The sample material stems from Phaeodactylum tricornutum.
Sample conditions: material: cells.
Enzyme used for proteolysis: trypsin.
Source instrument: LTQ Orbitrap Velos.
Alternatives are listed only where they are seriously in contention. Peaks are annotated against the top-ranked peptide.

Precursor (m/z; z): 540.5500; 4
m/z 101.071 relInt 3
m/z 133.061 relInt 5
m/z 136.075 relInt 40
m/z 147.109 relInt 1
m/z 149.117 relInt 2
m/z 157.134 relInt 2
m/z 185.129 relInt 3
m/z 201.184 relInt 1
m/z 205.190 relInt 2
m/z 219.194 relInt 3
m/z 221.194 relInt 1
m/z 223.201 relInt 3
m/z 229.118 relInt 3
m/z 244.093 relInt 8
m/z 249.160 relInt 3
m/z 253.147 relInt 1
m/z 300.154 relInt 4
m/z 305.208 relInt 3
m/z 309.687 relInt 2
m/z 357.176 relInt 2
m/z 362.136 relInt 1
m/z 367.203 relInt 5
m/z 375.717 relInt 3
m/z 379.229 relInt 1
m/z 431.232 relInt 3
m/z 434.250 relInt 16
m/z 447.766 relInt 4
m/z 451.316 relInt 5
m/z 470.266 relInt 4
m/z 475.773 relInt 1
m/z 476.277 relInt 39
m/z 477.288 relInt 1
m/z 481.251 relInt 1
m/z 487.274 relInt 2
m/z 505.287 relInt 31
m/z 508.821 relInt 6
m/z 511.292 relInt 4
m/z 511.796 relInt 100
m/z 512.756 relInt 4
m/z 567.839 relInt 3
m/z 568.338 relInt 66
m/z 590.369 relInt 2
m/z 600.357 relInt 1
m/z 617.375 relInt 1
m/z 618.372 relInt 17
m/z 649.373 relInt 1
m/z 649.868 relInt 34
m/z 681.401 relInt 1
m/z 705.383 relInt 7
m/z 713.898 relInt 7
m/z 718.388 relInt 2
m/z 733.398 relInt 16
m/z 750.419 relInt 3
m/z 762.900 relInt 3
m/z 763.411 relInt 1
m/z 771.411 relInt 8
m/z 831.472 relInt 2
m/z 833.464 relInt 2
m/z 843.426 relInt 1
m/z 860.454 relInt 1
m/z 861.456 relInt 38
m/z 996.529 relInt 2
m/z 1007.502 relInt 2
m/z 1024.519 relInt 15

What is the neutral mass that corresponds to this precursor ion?
Using (m/z − 1.00728) × 4, the mass is 2158.171 Da.

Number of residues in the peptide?
A total of 14 residues.

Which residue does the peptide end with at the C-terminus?
That is lysine (K).

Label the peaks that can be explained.
mz,ion
451.316,y1
681.401,y3
447.766,y5^2
476.277,y6^2
511.796,y7^2
568.338,y8^2
379.229,y8^3
649.868,y9^2
713.898,y10^2
771.411,y11^2
434.250,b1
505.287,b2
618.372,b3
733.398,b4
861.456,b5
1024.519,b6
705.383,y10-NH3^2
762.900,y11-NH3^2
487.274,b2-H2O
600.357,b3-H2O
833.464,a5
996.529,a6
157.134,internal AL-CO
185.129,internal AL
229.118,internal LD
244.093,internal DQ
300.154,internal ALD
357.176,internal LDQ
101.071,imm(Q)
136.075,imm(Y)
305.208,tag ion

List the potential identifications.
[+304.2054]-EALDQYLAGGRTEK[+304.2054]
How sure: 99%

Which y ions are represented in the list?
y1, y3, y5, y6, y7, y8, y9, y10 and y11.

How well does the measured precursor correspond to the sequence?
Calc. m/z 540.5534, error -6.2 ppm.